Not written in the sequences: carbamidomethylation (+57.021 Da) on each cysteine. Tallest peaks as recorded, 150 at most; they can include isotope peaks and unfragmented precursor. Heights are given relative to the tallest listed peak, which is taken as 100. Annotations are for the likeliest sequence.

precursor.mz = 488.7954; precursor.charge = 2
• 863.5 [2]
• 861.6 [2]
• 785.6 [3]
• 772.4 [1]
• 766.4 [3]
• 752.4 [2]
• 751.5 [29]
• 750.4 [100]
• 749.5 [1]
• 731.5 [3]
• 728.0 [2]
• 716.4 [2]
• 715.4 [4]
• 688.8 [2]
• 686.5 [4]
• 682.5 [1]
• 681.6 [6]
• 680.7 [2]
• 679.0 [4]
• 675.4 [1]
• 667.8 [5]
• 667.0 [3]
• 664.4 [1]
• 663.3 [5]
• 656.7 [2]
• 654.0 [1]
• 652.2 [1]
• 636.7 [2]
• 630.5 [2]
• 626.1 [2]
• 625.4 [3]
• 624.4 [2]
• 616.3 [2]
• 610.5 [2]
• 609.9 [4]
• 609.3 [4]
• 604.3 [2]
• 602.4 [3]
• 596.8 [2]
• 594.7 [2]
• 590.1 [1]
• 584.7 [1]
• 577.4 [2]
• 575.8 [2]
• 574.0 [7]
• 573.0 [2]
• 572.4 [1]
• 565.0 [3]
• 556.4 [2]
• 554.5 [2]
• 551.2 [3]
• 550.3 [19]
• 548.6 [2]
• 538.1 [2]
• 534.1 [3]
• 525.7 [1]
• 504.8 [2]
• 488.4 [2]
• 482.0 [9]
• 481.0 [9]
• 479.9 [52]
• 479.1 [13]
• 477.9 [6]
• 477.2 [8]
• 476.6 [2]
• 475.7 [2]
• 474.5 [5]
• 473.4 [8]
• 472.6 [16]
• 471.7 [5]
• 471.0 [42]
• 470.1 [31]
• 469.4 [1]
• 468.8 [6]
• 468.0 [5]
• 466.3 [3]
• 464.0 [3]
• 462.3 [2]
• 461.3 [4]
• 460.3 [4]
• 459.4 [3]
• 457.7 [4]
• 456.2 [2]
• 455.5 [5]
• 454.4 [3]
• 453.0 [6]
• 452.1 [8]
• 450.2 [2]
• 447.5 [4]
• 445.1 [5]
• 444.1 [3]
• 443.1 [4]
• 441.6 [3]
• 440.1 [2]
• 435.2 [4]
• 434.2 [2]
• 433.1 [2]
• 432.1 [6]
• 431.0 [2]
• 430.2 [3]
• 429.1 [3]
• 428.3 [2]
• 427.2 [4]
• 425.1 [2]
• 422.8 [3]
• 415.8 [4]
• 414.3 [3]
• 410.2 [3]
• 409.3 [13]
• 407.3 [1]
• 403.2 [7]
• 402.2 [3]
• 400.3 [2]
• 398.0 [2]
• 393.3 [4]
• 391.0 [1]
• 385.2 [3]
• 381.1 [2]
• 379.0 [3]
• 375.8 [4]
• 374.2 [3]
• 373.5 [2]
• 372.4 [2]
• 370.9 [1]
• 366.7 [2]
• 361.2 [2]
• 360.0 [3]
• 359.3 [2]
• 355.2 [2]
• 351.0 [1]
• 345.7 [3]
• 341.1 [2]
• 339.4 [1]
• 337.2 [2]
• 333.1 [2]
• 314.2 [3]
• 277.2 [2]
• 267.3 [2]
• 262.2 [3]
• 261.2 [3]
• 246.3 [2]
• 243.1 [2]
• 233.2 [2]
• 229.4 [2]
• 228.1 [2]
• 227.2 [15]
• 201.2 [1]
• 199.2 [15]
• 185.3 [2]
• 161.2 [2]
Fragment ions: 403.2 y3 +EVR, 550.3 y4 +F, 663.3 y5 +I, 750.4 y6 +S, 863.5 y7 +I, 227.2 b2 +LI, 314.2 b3 +S, 427.2 b4 +I, 385.2 y3-H2O, 409.3 b4-H2O, 199.2 a2, 479.9 prec-H2O++, 410.2 b4-H2O isotope, 551.2 y4 isotope, 664.4 y5 isotope, 751.5 y6 isotope
Candidate peptides:
1. LISIFEVR (0.95)
Modifications: none; Elemental formula: C46H77N11O12; Mass error: +1.0 ppm; Share of listed intensity explained: 37%; Cleavages seen: 5 of 7; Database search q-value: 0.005; Precursor neutral mass: 975.576 Da; Stretches of unproven order: E6-R8

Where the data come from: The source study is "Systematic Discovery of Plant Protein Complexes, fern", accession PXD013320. Taxon: Ceratopteris richardii. Frozen fronds powdered, extracted in Tris/NaCl/NP40 buffer, fractionated by SEC (BioSep SEC-s4000), SP3 bead digestion with trypsin, C18 desalting, Orbitrap Fusion data-dependent CID, 75 min gradient. The sample: run type: fraction series; material: frond extract; extract: native extract, size exclusion chromatography. enzyme=trypsin. The mass spectrometer was Orbitrap Fusion. MS2 resolution: low (0.5 m/z tolerance).